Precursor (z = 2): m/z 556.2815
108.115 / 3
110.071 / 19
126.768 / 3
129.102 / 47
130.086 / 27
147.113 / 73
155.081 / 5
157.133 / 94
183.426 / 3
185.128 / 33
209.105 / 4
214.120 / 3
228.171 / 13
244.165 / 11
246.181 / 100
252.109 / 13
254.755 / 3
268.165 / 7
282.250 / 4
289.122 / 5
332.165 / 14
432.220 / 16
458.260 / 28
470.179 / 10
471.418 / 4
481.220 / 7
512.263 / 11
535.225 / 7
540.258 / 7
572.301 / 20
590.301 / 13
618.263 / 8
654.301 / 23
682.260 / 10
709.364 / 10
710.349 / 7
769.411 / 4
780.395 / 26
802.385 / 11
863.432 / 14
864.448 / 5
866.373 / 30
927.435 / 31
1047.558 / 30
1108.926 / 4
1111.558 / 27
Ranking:
1. AIM[Oxidation]AHNPDVK (prob. 0.99)
Chemical formula: C47H78N14O15S; Calculated mass: 1110.5492 Da; Precursor mass error: -0.7 ppm; Protein: Ribosomal protein L4 (rpl4, Q7ZW95); Residues: 339-348; Observed mass: 1110.548 Da; Residues the ladder does not order: A1-I2, P7-D8
Peak annotations:
108.115 / 3 (?)
110.071 / 19 (immonium H)
126.768 / 3 (?)
129.102 / 47 (y1-H2O)
130.086 / 27 (y1-NH3)
147.113 / 73 (y1)
155.081 / 5 (?)
157.133 / 94 (a2)
183.426 / 3 (?)
185.128 / 33 (b2)
209.105 / 4 (AH internal)
214.120 / 3 (?)
228.171 / 13 (y2-H2O)
244.165 / 11 (?)
246.181 / 100 (y2)
252.109 / 13 (HN internal)
254.755 / 3 (?)
268.165 / 7 (b3-CH4SO)
282.250 / 4 (?)
289.122 / 5 (?)
332.165 / 14 (b3)
432.220 / 16 (?)
458.260 / 28 (y4)
470.179 / 10 (M[Oxidation]AHN internal)
471.418 / 4 (?)
481.220 / 7 (?)
512.263 / 11 (a5)
535.225 / 7 (?)
540.258 / 7 (b5)
572.301 / 20 (y5)
590.301 / 13 (b6-CH4SO)
618.263 / 8 (?)
654.301 / 23 (b6)
682.260 / 10 (?)
709.364 / 10 (y6)
710.349 / 7 (?)
769.411 / 4 (?)
780.395 / 26 (y7)
802.385 / 11 (b8-CH4SO)
863.432 / 14 (y8-CH4SO)
864.448 / 5 (?)
866.373 / 30 (b8)
927.435 / 31 (y8)
1047.558 / 30 (?)
1108.926 / 4 (?)
1111.558 / 27 (parent)

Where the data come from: Species of origin: Danio rerio. Experimental condition: material: larval heads. Proteins were cut into peptides with trypsin. What were the spectra measured on? Q Exactive. Processing: isotope clusters collapsed and converted to charge 1; other peaks left as measured.